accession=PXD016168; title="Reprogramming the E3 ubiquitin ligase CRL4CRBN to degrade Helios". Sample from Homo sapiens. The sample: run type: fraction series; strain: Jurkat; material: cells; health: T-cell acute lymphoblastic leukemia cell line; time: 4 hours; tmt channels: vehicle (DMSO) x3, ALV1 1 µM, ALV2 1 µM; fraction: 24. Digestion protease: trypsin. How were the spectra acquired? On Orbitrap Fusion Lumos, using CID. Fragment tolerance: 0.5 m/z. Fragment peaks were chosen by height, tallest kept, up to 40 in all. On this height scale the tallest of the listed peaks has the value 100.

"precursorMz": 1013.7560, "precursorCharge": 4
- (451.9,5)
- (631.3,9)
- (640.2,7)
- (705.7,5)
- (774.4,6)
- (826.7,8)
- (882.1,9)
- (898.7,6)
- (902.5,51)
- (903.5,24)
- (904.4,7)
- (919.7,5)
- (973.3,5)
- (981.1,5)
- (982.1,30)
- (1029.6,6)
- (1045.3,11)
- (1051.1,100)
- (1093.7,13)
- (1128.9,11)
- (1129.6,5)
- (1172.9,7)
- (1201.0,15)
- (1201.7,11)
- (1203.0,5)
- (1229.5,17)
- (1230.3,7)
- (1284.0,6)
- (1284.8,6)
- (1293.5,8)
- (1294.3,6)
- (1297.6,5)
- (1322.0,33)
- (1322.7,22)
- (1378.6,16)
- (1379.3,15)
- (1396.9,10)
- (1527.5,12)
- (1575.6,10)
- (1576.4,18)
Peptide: (+229.16)-SQASGNQPPSILGQGGSAQN(+0.98)M(+15.99)GPRPGAPSQGLFGQPSSR
ID confidence: very low
Lower-ranked matches: (+229.16)-SQASGNQPPSILGQGGSAQ(+0.98)NM(+15.99)GPRPGAPSQGLFGQPSSR (very low); (+229.16)-SQASGNQPPSILGQGGSAQNM(+15.99)GPRPGAPSQ(+0.98)GLFGQPSSR (very low)
Same sequence; the site is what is uncertain.
Fragment matches (best match): 451.9 is b7++ | 631.3 is y6 | 774.4 is b6 | 826.7 is b15++ | 882.1 is y27+++ | 902.5 is b7 | 903.5 is b7 M+1 | 919.7 is y28+++ | 1029.6 is y20++ | 1051.1 is y32+++ | 1093.7 is y21++ or y33+++ | 1128.9 is y22++ or b21++ | 1172.9 is y23++ | 1201.0 is y24++ | 1229.5 is y25++ | 1284.0 is b24++ | 1293.5 is y26++ | 1322.0 is y27++ | 1378.6 is y28++ | 1396.9 is b27++ | 1527.5 is y31++ | 1575.6 is y32++